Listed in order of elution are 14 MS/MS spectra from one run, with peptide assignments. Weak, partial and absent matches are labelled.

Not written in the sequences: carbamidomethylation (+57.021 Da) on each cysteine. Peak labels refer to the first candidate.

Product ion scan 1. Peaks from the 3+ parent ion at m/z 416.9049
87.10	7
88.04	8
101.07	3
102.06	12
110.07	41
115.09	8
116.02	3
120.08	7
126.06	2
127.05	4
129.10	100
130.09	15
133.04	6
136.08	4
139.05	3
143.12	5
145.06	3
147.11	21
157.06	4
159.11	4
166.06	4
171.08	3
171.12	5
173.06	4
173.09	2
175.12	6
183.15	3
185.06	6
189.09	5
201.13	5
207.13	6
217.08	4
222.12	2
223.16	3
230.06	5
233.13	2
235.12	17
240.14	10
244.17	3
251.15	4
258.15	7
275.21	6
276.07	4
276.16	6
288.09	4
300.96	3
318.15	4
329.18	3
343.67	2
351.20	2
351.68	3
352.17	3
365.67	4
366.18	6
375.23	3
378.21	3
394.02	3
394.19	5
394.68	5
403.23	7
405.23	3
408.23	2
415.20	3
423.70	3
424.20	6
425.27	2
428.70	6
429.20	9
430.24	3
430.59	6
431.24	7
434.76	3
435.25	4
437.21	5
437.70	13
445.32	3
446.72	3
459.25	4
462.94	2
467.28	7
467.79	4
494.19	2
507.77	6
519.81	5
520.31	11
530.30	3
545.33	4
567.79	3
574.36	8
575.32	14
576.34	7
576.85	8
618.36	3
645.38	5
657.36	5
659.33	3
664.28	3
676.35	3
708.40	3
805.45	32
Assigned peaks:
ion	m/z
y1	147.11
y2	276.16
y3	375.23
y5	545.33
y6	708.40
y7	805.45
y7++	403.23
y8++	467.28
y10++	575.32
y1-H2O	129.10
y1-NH3	130.09
y2-H2O	258.15
a2	159.11
imm E	102.06
imm Y	136.08
Best candidate: VSEKPYGIVEK
Match confidence: 99%
Formula: C57H93N13O18
Bond coverage: 8 of 10
Source protein: NADH dehydrogenase [ubiquinone] 1 beta subcomplex subunit 6 (NDUFB6, O95139)
Taxon: Homo sapiens
Measured neutral mass: 1247.693 Da

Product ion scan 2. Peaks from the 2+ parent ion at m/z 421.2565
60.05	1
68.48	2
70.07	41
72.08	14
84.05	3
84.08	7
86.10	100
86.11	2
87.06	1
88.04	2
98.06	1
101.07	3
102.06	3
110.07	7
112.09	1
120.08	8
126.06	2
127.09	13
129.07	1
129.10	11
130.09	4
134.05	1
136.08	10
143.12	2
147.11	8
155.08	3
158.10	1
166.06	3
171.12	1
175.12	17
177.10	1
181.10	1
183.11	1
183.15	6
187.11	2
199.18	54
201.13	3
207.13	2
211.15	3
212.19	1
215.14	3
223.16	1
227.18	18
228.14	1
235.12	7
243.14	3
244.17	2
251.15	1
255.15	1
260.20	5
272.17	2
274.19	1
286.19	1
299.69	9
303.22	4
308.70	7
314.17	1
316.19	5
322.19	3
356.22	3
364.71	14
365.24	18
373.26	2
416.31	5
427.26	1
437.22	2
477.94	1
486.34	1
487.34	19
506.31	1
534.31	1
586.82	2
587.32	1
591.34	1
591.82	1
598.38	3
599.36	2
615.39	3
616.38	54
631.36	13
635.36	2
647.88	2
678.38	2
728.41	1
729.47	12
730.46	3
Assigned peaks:
ion	m/z
y1	175.12
y2	272.17
y4	534.31
y5	631.36
y5++	316.19
y6	728.41
y6++	364.71
b2	211.15
y1-NH3	158.10
y2-NH3	255.15
a2	183.15
imm P	70.07
imm V	72.08
imm L/I	86.10
imm R-NH3	112.09
imm Y	136.08
Best candidate: IPPYVPR
Match confidence: 50%
Measured neutral mass: 840.498 Da

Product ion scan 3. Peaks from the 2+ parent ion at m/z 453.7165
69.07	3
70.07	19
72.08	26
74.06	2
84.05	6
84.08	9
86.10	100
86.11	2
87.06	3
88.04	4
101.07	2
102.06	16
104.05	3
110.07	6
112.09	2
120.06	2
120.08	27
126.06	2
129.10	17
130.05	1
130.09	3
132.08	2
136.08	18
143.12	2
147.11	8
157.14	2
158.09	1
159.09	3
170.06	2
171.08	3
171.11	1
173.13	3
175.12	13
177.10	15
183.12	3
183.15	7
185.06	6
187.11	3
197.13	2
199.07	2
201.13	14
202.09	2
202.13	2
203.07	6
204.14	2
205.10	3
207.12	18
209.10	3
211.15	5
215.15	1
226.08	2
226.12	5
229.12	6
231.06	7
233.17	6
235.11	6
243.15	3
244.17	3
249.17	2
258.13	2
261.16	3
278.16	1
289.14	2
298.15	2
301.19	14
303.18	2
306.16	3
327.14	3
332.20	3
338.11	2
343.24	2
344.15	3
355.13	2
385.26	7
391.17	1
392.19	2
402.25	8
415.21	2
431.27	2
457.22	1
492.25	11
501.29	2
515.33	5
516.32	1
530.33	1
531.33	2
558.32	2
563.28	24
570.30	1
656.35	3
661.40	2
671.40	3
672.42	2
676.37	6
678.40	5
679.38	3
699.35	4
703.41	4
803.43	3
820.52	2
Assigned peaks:
ion	m/z
y1	175.12
y2	306.16
y3	492.25
y4	563.28
y5	676.37
b2	231.06
b3	344.15
y1-NH3	158.09
y2-NH3	289.14
a1	88.04
a2	203.07
imm L/I	86.10
imm M	104.05
imm R-NH3	112.09
imm W	159.09
Best candidate: DDIAWMR
Match confidence: 70%
Measured neutral mass: 905.418 Da

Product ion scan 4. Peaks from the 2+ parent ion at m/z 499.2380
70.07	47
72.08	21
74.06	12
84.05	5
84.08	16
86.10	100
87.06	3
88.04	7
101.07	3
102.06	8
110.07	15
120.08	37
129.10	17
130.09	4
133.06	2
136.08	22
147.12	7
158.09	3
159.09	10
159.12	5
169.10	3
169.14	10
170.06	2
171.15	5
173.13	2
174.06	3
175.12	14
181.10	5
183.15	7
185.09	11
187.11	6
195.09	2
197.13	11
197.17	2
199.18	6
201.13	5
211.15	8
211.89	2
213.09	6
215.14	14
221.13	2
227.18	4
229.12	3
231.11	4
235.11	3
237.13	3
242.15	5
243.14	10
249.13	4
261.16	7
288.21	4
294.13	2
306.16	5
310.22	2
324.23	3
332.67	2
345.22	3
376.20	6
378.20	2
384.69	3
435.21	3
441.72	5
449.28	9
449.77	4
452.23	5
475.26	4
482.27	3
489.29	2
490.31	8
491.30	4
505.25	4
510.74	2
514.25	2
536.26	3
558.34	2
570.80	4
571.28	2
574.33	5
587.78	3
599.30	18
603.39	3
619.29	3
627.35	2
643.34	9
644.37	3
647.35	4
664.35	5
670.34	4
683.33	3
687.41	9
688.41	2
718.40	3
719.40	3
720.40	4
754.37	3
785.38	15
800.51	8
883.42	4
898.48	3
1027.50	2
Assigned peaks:
ion	m/z
y1	175.12
y3	452.23
y4	599.30
y5	785.38
y6++	441.72
b2	213.09
y1-NH3	158.09
y5-NH3++	384.69
a1	88.04
a2	185.09
imm P	70.07
imm N	87.06
imm F	120.08
imm Y	136.08
imm W	159.09
Best candidate: DPWFNYR
Match confidence: 80%
Measured neutral mass: 996.461 Da

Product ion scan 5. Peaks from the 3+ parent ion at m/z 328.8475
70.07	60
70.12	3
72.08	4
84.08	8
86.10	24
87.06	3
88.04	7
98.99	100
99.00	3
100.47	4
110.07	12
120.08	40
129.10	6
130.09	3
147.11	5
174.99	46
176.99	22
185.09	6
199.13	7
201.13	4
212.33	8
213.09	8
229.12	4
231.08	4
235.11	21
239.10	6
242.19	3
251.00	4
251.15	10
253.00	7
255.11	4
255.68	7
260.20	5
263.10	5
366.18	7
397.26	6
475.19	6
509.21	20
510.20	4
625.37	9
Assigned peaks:
ion	m/z
y1	147.11
y2	260.20
y3	397.26
y3++	199.13
y4++	255.68
y5	625.37
b2	213.09
b4	475.19
y1-H2O	129.10
y1-NH3	130.09
y2-H2O	242.19
internal-DLH	366.18
imm P	70.07
imm K-NH3	84.08
imm L/I	86.10
imm D	88.04
imm H	110.07
imm F	120.08
Best candidate: PDFDLHLK
Match confidence: 90%
Formula: C46H69N11O13
Bond coverage: 6 of 7
Source protein: Neuroblast differentiation-associated protein AHNAK (AHNAK, Q09666)
Taxon: Homo sapiens
Measured neutral mass: 983.521 Da

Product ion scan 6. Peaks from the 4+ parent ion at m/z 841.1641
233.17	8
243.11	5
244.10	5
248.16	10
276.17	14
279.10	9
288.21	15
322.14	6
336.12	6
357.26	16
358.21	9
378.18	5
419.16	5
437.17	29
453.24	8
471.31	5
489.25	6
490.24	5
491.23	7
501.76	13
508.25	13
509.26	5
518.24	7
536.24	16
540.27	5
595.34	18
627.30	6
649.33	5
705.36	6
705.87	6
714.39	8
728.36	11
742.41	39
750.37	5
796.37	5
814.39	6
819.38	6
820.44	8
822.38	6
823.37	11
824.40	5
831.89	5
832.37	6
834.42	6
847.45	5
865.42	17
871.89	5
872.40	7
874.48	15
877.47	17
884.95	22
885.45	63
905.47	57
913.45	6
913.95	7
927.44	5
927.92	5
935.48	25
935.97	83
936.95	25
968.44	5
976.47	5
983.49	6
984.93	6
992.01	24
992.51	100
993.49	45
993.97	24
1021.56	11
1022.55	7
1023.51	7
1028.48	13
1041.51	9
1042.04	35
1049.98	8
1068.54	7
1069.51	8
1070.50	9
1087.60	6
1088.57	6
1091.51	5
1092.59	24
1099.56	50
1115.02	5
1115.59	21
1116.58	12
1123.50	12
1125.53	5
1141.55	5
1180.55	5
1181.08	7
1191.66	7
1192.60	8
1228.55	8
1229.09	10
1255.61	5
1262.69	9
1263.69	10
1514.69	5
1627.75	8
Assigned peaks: none
Best candidate: none found
Measured neutral mass: 3360.627 Da

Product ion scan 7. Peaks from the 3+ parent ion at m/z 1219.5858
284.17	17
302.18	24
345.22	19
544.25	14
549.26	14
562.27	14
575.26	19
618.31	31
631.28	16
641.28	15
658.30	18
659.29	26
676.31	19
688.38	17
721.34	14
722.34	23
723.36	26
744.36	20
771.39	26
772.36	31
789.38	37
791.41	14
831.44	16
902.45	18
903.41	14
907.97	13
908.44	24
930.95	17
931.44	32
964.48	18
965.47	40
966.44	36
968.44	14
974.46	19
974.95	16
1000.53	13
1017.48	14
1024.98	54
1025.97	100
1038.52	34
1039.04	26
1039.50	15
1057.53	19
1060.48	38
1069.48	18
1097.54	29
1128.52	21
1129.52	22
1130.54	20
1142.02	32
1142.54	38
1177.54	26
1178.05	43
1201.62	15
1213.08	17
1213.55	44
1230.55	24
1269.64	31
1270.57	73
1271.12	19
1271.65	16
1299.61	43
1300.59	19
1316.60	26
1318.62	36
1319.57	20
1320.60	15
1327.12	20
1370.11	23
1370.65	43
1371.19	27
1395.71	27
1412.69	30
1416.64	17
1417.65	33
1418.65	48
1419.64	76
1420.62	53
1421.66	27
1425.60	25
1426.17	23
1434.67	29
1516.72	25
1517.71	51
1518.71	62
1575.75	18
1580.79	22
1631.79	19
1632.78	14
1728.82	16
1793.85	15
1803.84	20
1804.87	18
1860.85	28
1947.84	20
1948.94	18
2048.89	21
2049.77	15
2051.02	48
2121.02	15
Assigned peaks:
ion	m/z
y3	345.22
y6	618.31
y8	831.44
y10	1097.54
y10++	549.26
y12	1299.61
y13	1412.69
y14	1575.75
y16	1803.84
y17	1860.85
y17++	930.95
y18	1947.84
y18++	974.46
y19	2048.89
y19++	1024.98
y20++	1060.48
y21++	1142.02
y22++	1177.54
y23++	1213.08
y24++	1270.57
y25++	1327.12
y26++	1370.65
y27++	1434.67
b3	302.18
b6	676.31
b7	789.38
y12-H2O++	641.28
y25-NH3++	1318.62
y27-NH3++	1426.17
b3-H2O	284.17
b5-H2O	544.25
b6-H2O	658.30
b7-H2O	771.39
b7-NH3	772.36
p-H2O+++	1213.55
y22++ M+1	1178.05
Best candidate: TLSMENIQSLN(deam)AAYATSGPMYLSDHENVGSETPK
Match confidence: 95%
Formula: C155H242N40O58S2
Bond coverage: 21 of 33
Source protein: ELKS/Rab6-interacting/CAST family member 1 (ERC1, Q8IUD2)
Taxon: Homo sapiens
Measured neutral mass: 3655.736 Da

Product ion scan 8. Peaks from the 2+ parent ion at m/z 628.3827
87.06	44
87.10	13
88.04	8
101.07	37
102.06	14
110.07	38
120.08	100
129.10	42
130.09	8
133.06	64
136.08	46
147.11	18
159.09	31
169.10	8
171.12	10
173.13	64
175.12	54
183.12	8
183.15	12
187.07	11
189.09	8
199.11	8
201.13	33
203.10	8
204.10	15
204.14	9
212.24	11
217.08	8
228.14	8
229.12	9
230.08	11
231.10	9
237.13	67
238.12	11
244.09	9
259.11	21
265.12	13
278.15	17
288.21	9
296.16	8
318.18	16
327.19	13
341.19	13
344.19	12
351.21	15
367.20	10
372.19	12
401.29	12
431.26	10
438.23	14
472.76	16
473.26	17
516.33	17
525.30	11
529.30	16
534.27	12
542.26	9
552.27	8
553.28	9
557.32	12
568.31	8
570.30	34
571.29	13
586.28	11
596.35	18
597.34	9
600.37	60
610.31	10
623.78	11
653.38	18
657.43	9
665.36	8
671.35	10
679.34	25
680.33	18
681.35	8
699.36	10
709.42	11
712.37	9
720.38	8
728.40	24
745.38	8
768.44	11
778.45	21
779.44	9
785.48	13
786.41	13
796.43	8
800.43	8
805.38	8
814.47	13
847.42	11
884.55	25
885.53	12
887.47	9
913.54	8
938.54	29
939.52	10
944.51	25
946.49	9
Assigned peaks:
ion	m/z
y1	147.11
y3	318.18
y4	431.26
y6	657.43
y7	785.48
y8	884.55
b3	259.11
b4	372.19
y1-H2O	129.10
y1-NH3	130.09
a4	344.19
imm N	87.06
imm Q	101.07
Best candidate: GSNIVQLLIGNK
Match confidence: 60%
Measured neutral mass: 1254.751 Da

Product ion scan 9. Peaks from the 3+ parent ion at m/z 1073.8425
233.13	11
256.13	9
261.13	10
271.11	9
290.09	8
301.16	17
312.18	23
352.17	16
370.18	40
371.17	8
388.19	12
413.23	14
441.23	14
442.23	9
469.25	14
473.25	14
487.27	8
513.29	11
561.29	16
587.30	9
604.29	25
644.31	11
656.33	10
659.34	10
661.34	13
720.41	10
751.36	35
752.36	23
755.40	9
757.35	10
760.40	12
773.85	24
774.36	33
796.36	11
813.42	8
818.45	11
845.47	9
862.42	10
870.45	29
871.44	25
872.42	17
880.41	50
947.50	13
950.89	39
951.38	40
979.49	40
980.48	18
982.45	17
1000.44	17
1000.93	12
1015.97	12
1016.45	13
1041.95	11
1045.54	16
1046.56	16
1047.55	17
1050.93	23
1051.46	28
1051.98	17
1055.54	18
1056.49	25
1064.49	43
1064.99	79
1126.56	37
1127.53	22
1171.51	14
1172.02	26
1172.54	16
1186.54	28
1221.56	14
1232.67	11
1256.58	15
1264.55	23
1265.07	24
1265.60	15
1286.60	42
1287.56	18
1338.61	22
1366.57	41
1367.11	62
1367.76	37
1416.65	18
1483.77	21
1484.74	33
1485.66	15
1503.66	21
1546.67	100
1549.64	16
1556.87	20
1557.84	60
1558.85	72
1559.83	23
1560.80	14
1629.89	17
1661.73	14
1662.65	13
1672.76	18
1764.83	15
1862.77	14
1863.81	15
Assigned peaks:
ion	m/z
y2	312.18
y4	604.29
y5	751.36
y6	880.41
y7	979.49
y8	1126.56
y9	1286.60
y11	1546.67
y11++	773.85
y12	1661.73
y14	1863.81
y16++	1051.46
y18++	1172.02
y19++	1221.56
y20++	1265.07
y21++	1338.61
y22++	1367.11
y23++	1416.65
y25++	1503.66
b3	301.16
b4	388.19
b5	487.27
y20-NH3++	1256.58
b4-H2O	370.18
b5-H2O	469.25
y11++ M+1	774.36
Best candidate: VNSSVGFSVLQHTSN(deam)DPYCFVEFYEHR
Match confidence: 85%
Formula: C144H203N37O46S
Bond coverage: 19 of 26
Source protein: Isoform 2 of Nucleolysin TIAR (TIAL1, Q01085-2)
Taxon: Homo sapiens
Measured neutral mass: 3218.506 Da

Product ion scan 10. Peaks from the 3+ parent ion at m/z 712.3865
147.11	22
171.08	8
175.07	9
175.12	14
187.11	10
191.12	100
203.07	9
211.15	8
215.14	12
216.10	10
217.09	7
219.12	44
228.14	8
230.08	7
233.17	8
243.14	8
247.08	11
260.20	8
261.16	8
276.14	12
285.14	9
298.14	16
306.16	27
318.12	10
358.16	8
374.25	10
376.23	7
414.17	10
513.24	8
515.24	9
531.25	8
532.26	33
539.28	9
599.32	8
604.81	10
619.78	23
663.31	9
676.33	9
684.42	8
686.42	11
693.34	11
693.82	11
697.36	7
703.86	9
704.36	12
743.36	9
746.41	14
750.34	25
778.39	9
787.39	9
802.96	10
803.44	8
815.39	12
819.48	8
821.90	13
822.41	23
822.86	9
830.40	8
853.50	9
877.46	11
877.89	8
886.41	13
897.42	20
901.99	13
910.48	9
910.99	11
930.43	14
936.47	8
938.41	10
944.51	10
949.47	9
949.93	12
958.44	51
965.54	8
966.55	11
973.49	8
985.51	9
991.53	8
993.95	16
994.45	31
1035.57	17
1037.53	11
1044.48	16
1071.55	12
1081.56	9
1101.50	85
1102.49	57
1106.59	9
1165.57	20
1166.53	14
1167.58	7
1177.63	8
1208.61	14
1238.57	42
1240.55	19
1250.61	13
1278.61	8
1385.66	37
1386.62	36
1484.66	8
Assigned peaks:
ion	m/z
y1	147.11
y4	539.28
y6	830.40
y8	1071.55
y9	1208.61
y9++	604.81
y12++	746.41
y13++	802.96
y15++	910.48
b2	203.07
b5	531.25
y15-NH3++	901.99
b3-H2O	298.14
a2	175.07
y15++ M+1	910.99
Best candidate: DSLNTLVALHQLYQYTQK
Match confidence: 80%
Measured neutral mass: 2134.138 Da

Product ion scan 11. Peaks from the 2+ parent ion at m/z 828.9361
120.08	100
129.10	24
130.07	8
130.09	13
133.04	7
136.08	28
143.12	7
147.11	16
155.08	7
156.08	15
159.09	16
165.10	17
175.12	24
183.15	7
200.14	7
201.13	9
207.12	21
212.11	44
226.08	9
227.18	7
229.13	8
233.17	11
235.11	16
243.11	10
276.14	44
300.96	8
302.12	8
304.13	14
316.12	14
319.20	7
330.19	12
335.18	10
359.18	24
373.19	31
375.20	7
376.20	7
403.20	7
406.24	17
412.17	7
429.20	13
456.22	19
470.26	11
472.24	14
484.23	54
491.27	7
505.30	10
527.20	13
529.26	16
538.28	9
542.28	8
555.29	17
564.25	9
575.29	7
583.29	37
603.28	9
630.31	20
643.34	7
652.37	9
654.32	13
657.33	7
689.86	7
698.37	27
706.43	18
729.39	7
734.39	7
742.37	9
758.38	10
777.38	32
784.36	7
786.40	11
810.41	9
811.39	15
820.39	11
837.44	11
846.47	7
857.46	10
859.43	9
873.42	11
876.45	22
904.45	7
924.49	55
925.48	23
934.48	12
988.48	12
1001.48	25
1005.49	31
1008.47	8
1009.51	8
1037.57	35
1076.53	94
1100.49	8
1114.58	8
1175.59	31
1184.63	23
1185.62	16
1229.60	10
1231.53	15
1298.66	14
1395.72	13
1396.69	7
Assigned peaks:
ion	m/z
y1	147.11
y3	319.20
y4	406.24
y5	505.30
y6	652.37
y8	837.44
y9	924.49
y10	1037.57
y11	1184.63
y12	1298.66
y13	1395.72
y13++	698.37
b4	359.18
b8	820.39
b10	1005.49
y1-H2O	129.10
y1-NH3	130.09
y2-H2O	200.14
y2-NH3	201.13
y13-NH3++	689.86
internal-NFL	375.20
imm F	120.08
Best candidate: GGFPNFLSNAFVSTAK
Match confidence: 99%
Formula: C77H113N19O22
Bond coverage: 11 of 15
Source protein: Tudor-interacting repair regulator protein (NUDT16L1, Q9BRJ7)
Taxon: Homo sapiens
Measured neutral mass: 1655.858 Da

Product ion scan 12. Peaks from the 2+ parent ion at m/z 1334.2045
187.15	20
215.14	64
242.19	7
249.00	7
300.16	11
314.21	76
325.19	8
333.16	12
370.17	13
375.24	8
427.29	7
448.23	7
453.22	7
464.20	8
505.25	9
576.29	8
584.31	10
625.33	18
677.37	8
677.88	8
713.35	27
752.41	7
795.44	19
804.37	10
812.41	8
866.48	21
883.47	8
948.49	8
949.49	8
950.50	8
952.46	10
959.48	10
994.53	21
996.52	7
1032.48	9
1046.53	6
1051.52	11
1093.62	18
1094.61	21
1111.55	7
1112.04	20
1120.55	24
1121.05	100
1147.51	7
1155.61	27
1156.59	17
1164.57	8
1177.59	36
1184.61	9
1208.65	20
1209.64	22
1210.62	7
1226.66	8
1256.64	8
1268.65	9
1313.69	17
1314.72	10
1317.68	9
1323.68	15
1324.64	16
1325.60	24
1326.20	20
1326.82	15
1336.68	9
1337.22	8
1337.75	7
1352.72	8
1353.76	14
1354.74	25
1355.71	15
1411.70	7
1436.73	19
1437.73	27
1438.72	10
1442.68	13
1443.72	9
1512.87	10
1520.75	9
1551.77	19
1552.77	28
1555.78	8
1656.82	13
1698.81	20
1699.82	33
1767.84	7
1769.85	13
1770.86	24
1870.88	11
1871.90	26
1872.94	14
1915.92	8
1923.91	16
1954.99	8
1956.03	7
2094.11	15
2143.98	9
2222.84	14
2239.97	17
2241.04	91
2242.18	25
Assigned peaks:
ion	m/z
y3	375.24
y5	625.33
y7	795.44
y8	866.48
y10	1094.61
y11	1209.64
y12	1324.64
y13	1437.73
y14	1552.77
y15	1699.82
y16	1770.86
y17	1871.90
y20	2143.98
y21	2241.04
y21++	1121.05
y22++	1177.59
b2	215.14
b3	314.21
b4	427.29
b18	1872.94
y21-H2O++	1112.04
b15-H2O	1555.78
a2	187.15
internal-VQ(deam)A	300.16
internal-PGSQ	370.17
Best candidate: TLVLPGSQTAFDLDDVQ(deam)AGLSYTVR
Match confidence: 45%
Measured neutral mass: 2666.394 Da

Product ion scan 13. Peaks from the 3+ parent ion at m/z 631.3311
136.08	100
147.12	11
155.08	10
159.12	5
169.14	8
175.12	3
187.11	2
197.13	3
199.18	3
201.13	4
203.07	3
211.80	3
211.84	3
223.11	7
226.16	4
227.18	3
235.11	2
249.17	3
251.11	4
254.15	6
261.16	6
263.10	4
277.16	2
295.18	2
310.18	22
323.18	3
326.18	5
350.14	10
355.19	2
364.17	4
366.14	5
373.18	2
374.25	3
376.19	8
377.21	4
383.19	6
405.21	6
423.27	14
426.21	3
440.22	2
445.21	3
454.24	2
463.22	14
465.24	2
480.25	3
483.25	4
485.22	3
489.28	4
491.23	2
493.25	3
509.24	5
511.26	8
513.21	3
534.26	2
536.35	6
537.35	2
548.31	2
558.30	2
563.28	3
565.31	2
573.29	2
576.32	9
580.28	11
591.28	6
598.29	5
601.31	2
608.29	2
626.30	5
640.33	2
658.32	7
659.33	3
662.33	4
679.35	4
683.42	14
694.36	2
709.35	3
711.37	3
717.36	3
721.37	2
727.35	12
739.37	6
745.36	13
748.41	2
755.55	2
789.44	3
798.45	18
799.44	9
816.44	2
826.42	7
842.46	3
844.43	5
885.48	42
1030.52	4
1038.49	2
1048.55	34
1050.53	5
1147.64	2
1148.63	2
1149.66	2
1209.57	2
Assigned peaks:
ion	m/z
y1	147.12
y2	310.18
y3	423.27
y4	536.35
y5	683.42
y6	798.45
y7	885.48
y8	1048.55
y9	1147.64
b2	155.08
b3	254.15
b4	383.19
b5	440.22
b6	511.26
b7	658.32
b8	745.36
b9	844.43
b12	1209.57
y8-H2O	1030.52
y9-H2O++	565.31
b6-H2O	493.25
b8-H2O	727.35
b9-H2O	826.42
a3	226.16
a8	717.36
internal-SV-CO	159.12
internal-PV-CO	169.14
internal-SV	187.11
internal-PV	197.13
internal-LL-CO	199.18
internal-SD	203.07
internal-YS-CO	223.11
internal-LL	227.18
internal-YS	251.11
internal-FL	261.16
internal-DF	263.10
internal-LY	277.16
internal-PVE	326.18
internal-SDF	350.14
internal-FLL	374.25
internal-DFL	376.19
internal-AFSV	405.21
internal-PVEGA	454.24
internal-SDFL	463.22
internal-DFLL	489.28
internal-YSDF	513.21
internal-PVEGAF	601.31
imm Y	136.08
y9 M+1	1148.63
Best candidate: GPVEGAFSVYSDFLLYK
Match confidence: 99%
Formula: C91H130N18O26
Bond coverage: 15 of 16
Source protein: Cathepsin B (CTSB, P07858)
Taxon: Homo sapiens
Measured neutral mass: 1890.971 Da

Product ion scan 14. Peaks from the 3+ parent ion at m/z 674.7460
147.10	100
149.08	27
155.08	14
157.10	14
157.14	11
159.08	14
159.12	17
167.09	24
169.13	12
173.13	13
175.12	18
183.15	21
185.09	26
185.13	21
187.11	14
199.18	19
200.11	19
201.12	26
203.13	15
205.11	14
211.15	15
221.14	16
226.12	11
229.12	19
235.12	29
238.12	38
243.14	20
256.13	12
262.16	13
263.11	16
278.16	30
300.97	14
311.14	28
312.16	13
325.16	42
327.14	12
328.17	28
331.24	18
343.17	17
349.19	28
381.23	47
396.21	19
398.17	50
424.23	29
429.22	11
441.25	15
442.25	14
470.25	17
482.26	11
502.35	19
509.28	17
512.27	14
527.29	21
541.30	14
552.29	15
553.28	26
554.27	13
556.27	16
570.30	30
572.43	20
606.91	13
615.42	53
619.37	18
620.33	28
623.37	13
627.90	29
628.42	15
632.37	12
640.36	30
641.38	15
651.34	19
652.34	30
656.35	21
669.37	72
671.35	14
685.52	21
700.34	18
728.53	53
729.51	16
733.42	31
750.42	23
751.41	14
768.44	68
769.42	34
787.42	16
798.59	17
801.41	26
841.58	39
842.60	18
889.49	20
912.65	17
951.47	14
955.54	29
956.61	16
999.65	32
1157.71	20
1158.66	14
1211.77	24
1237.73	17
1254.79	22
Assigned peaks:
ion	m/z
y3	331.24
y4	502.35
y5	615.42
y7	841.58
y8	912.65
y9	999.65
y11	1157.71
y12	1254.79
y12++	627.90
b2	200.11
b3	328.17
b4	441.25
b5	570.30
b6	669.37
b7	768.44
y12-NH3	1237.73
y12-NH3++	619.37
b3-NH3	311.14
b4-NH3	424.23
b5-H2O	552.29
b5-NH3	553.28
b6-H2O	651.34
b6-NH3	652.34
b7-H2O	750.42
b7-NH3	751.41
internal-PSA-H2O	238.12
internal-PSA	256.13
internal-PSAS	343.17
internal-PSASAL	527.29
Best candidate: QAQIEVVPSASALIIK(carb)ALK
Match confidence: 60%
Alternatives: QAQIEVVPSASALIIKALK(carb) (confidence 25%)
Too few site-determining ions to place the modification firmly.
Source protein: Large ribosomal subunit protein uL11 (RPL12, P30050)
Taxon: Homo sapiens
Measured neutral mass: 2021.216 Da

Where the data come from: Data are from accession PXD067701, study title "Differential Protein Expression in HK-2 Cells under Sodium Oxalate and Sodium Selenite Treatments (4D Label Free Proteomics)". This sample is of Homo sapiens origin. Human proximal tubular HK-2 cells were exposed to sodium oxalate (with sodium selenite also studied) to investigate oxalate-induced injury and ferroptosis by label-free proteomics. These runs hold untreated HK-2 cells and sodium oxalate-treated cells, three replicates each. Recorded for this sample: strain: HK-2; material: cells. Protein cleavage by trypsin. Fragment spectra were generated by HCD and measured on Q Exactive.